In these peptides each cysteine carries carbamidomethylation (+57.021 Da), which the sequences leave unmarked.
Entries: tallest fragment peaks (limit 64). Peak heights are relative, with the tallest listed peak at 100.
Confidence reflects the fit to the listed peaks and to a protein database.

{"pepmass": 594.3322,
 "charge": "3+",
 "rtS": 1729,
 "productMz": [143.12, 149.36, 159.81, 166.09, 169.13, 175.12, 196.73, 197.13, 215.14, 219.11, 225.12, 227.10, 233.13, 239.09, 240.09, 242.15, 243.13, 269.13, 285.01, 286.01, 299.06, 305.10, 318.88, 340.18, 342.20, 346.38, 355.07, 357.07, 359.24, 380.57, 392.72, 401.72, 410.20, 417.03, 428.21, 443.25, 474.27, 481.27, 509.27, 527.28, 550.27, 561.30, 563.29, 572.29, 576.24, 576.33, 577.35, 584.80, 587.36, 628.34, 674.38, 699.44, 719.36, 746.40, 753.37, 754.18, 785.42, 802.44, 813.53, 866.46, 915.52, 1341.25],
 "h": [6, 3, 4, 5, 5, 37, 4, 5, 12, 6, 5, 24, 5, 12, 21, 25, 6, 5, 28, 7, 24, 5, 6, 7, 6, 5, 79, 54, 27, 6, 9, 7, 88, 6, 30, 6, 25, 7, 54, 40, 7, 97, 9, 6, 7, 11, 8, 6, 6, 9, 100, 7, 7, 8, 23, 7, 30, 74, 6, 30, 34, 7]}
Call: (+42.01)-EQKVPEILQLSDALR (confident, 98%)
Calculated mass: 1779.9731 Da
Precursor error: +1.0 ppm
Share of listed intensity explained: 66%
Source protein: Cysteine--tRNA ligase, cytoplasmic (CARS1, P49589)
Residues: 604-618
Protein's organism: Homo sapiens
Order not shown by the fragments: E1-K3, P5-E6, A13-L14
Peaks accounted for: int. VP-CO 169.13, y1 175.12, int. VP 197.13, int. EI-CO 215.14, int. EI-H2O 225.12, int. PE 227.10, int. LQ 242.15, int. EI 243.13, int. PEI 340.18, y3 359.24, y7-H2O^2+ 392.72, y7^2+ 401.72, b3-H2O 410.20, b3 428.21, y4 474.27, b8-H2O^2+ 481.27, b4-H2O 509.27, b4 527.28, y5 561.30, y6 674.38, b6 753.37, y7-NH3 785.42, y7 802.44, b7 866.46, y8 915.52

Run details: The biological source of the sample is Homo sapiens. Recorded for this sample: run type: fraction series; strain: Jurkat; material: cell lysate; extract: ubiquitinated peptides (COFRADIC enrichment); method: Q Exactive. The sample was digested using trypsin. Which fragmentation method? HCD.